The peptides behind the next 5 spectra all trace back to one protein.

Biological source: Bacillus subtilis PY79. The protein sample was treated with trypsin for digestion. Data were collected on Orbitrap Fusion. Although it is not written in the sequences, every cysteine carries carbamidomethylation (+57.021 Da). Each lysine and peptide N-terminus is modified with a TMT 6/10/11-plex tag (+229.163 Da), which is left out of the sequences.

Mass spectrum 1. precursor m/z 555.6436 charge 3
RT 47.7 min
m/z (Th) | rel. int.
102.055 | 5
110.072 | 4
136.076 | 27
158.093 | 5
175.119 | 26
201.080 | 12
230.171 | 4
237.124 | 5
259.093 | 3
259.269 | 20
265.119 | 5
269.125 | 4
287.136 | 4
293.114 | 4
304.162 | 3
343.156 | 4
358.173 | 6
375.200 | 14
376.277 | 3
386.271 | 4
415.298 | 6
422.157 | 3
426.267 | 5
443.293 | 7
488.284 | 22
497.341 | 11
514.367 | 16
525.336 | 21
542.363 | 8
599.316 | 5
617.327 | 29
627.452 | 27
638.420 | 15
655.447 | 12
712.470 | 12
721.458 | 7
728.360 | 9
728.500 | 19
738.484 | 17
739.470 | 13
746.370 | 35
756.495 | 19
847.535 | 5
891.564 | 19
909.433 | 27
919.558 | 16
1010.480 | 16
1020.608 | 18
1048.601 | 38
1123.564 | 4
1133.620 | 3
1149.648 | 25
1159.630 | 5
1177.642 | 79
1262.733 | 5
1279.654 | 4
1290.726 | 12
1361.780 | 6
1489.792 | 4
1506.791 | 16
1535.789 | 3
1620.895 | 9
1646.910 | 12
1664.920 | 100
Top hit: RGVLTYEEIAER
ID confidence: high
Fragment annotation: 102.055 Imm-E, 136.076 Imm-Y, 158.093 y1-NH3, 175.119 y1, 230.171 cleaved tag, 237.124 int TY-CO, 259.093 int EE, 265.119 int TY, 287.136 y2-NH3, 293.114 int YE, 304.162 y2, 358.173 y3-NH3, 375.200 y3, 386.271 b1, 415.298 a2, 422.157 int YEE, 426.267 b2-NH3, 443.293 b2, 488.284 y4, 514.367 a3, 525.336 b3-NH3, 542.363 b3, 599.316 y5-H2O, 617.327 y5, 627.452 a4, 638.420 b4-NH3, 655.447 b4, 728.360 y6-H2O, 728.500 a5, 738.484 b5-H2O, 739.470 b5-NH3, 746.370 y6, 756.495 b5, 891.564 a6, 909.433 y7, 919.558 b6, 1010.480 y8, 1020.608 a7, 1048.601 b7, 1123.564 y9, 1149.648 a8, 1159.630 b8-H2O, 1177.642 b8, 1262.733 a9, 1279.654 y11, 1290.726 b9, 1664.920 prec

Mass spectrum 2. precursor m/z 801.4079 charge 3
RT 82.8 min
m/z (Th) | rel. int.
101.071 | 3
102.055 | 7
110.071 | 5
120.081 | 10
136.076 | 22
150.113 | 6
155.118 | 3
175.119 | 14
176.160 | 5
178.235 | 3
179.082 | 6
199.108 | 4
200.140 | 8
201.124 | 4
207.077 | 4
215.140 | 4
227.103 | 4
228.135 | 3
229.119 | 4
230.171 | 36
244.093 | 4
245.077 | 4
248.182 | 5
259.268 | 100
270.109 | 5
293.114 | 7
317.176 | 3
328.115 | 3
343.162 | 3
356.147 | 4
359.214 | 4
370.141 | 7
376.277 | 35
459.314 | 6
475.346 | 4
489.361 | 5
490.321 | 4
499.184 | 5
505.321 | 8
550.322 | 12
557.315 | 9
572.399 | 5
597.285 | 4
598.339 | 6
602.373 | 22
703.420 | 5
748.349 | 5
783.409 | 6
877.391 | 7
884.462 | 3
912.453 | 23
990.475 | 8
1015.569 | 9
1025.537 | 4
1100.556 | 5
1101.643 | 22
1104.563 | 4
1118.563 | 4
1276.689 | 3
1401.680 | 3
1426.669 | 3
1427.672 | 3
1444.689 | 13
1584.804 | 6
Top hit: EPTPEEIAEDMDLTPEK
ID confidence: high
Fragment annotation: 102.055 Imm-E, 230.171 cleaved tag, 356.147 int PEE, 359.214 b1, 376.277 y1, 505.321 y2, 557.315 b3, 602.373 y3, 703.420 y4, 783.409 b5, 884.462 a6, 912.453 b6, 1025.537 b7

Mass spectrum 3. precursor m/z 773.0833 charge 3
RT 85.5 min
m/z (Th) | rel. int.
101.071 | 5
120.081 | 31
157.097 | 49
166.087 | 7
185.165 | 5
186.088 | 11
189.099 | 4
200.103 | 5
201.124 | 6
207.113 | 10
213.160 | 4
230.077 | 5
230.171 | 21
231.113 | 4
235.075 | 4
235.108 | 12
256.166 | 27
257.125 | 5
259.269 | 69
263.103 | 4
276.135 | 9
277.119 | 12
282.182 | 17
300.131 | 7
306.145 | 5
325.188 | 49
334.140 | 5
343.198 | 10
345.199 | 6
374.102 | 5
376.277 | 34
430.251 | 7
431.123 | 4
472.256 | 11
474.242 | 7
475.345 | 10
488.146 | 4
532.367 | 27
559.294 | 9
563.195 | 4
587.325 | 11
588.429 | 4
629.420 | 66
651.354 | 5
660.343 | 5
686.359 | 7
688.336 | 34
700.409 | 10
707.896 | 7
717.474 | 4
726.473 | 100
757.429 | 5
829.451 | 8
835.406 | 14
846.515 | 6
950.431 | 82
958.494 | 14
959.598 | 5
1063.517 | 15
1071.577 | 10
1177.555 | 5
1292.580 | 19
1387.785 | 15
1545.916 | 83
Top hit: AEEEFDLNDLSVPPGVK
ID confidence: high
Fragment annotation: 120.081 Imm-F, 157.097 int GV, 201.124 int LS, 230.077 int ND, 230.171 cleaved tag, 235.108 int FD-CO, 263.103 int FD, 277.119 int EF, 376.277 y1, 430.251 b2, 475.345 y2, 532.367 y3, 559.294 b3, 629.420 y4, 660.343 a4, 688.336 b4, 726.473 y5, 835.406 b5, 950.431 b6, 1063.517 b7, 1177.555 b8, 1292.580 b9

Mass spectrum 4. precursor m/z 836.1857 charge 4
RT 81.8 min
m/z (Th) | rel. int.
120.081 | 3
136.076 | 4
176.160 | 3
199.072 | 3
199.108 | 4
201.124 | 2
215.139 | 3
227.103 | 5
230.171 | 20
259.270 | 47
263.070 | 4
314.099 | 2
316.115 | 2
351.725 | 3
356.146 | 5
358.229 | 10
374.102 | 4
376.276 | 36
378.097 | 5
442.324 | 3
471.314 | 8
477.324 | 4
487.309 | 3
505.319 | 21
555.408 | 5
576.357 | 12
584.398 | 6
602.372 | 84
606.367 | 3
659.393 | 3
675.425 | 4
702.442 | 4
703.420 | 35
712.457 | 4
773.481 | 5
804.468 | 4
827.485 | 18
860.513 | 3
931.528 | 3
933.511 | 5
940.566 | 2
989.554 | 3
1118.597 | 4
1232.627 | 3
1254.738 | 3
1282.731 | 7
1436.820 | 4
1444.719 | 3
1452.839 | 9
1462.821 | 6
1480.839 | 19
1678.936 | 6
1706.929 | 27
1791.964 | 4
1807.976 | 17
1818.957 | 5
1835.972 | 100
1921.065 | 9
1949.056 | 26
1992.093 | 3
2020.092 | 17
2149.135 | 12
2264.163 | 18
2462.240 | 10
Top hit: QLLQDLGREPTPEEIAEDM[+15.9949]DLTPEK
ID confidence: high
Fragment annotation: 199.108 int PT, 215.139 int LT, 227.103 int EP, 230.171 cleaved tag, 263.070 int DM[+15.9949], 316.115 int AED, 356.146 int PEE, 358.229 b1, 376.276 y1, 378.097 int DM[+15.9949]D, 471.314 b2, 487.309 y2-H2O, 505.319 y2, 584.398 b3, 602.372 y3, 703.420 y4, 712.457 b4, 827.485 b5, 931.528 y6, 940.566 b6, 1254.738 a9, 1282.731 b9, 1452.839 a11, 1462.821 b11-H2O, 1480.839 b11, 1678.936 a13, 1706.929 b13, 1807.976 a14, 1818.957 b14-NH3, 1835.972 b14, 1921.065 a15, 1949.056 b15, 1992.093 a16, 2020.092 b16, 2149.135 b17, 2264.163 b18, 2462.240 b20-CH4SO
Apparently also in the isolation window: IVLM[+15.9949]ASEEGGTEIEEVAEK, 3+, precursor 836.77. Ions: 442.324 b2, 555.408 b3, 576.357 y3, 675.425 y4, 702.442 b4, 773.481 b5, 804.468 y5, 860.513 b6, 933.511 y6, 989.554 b7, 1118.597 b8

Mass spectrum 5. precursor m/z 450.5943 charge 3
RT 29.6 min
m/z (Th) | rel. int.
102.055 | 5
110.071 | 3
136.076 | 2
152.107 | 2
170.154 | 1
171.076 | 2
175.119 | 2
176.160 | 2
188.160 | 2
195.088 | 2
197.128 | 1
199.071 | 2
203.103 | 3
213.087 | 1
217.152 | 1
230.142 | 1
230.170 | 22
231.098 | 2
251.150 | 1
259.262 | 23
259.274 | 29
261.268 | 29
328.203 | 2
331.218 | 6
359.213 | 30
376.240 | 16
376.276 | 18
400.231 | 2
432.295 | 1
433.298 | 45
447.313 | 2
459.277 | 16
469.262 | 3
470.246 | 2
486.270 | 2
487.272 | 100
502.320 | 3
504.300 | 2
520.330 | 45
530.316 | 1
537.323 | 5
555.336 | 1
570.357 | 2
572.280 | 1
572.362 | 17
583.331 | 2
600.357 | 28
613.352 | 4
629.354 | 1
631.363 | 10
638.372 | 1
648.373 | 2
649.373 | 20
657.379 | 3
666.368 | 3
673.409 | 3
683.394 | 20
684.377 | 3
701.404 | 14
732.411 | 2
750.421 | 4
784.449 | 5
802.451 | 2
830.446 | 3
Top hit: EQLTESGK
ID confidence: high
Fragment annotation: 102.055 Imm-E, 203.103 int TE-CO, 213.087 int TE-H2O, 217.152 y2++, 230.170 cleaved tag, 231.098 int TE, 331.218 a1, 359.213 b1, 376.276 y1, 433.298 y2, 459.277 a2, 469.262 b2-H2O, 470.246 b2-NH3, 487.272 b2, 502.320 y3-H2O, 520.330 y3, 572.362 a3, 583.331 b3-NH3, 600.357 b3, 631.363 y4-H2O, 649.373 y4, 673.409 a4, 683.394 b4-H2O, 684.377 b4-NH3, 701.404 b4, 732.411 y5-H2O, 750.421 y5, 802.451 a5, 830.446 b5

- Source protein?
  RNA polymerase sigma factor SigA (sigA, P06224).

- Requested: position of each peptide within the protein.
  EQLTESGK (18-25), RGVLTYEEIAER (27-38), AEEEFDLNDLSVPPGVK (81-97), QLLQDLGREPTPEEIAEDMDLTPEK (228-252), EPTPEEIAEDMDLTPEK (236-252).

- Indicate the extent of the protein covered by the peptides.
  Sequence coverage: 62/371 residues, 17%.